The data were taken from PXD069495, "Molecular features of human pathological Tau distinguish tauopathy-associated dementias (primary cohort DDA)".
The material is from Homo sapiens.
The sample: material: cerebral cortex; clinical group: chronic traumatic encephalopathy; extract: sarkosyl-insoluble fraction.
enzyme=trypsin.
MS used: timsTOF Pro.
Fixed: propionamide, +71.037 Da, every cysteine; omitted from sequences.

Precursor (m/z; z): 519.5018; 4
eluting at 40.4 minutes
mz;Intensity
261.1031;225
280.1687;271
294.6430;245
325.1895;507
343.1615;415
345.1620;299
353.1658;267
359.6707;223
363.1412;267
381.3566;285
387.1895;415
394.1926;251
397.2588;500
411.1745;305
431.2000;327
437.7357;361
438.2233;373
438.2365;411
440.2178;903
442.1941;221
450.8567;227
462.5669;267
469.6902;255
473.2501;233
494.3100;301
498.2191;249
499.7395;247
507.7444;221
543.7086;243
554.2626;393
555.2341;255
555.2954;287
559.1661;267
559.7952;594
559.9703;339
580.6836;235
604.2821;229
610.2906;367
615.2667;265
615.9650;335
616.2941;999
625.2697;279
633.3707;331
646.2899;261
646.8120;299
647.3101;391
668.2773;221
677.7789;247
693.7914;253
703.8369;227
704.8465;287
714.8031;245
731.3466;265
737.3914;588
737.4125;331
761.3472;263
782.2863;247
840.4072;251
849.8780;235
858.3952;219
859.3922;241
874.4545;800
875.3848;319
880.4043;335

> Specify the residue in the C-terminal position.
Lysine, K.

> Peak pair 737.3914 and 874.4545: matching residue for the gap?
The step is 137.0631; histidine (H) has residue mass 137.0589 and matches it.

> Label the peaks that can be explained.
| m/z | ion |
|---|---|
| 325.1895 | internal PNL |
| 343.1615 | internal NLD |
| 397.2588 | y3 |
| 437.7357 | y7++ |
| 440.2178 | internal PNLD |
| 494.3100 | y4 |
| 554.2626 | internal PNLDN |
| 559.7952 | y9++ |
| 615.9650 | y15+++ |
| 646.8120 | y10++ |
| 647.3101 | y10++ M+1 |
| 703.8369 | y11++ |
| 737.3914 | y6 |
| 761.3472 | y12++ |
| 874.4545 | y7 |

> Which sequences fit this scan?
TQPNLDNCPFHDQPHLK
Confidence in the match: 0.99

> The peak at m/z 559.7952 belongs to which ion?
m/z 559.7952 is labelled y9++, which refers to the last 9 residues (PFHDQPHLK), charge 2+.

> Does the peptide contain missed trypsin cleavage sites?
Missed sites: 0.

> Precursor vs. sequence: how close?
theoretical_mz=519.4995; error=+4.3 ppm.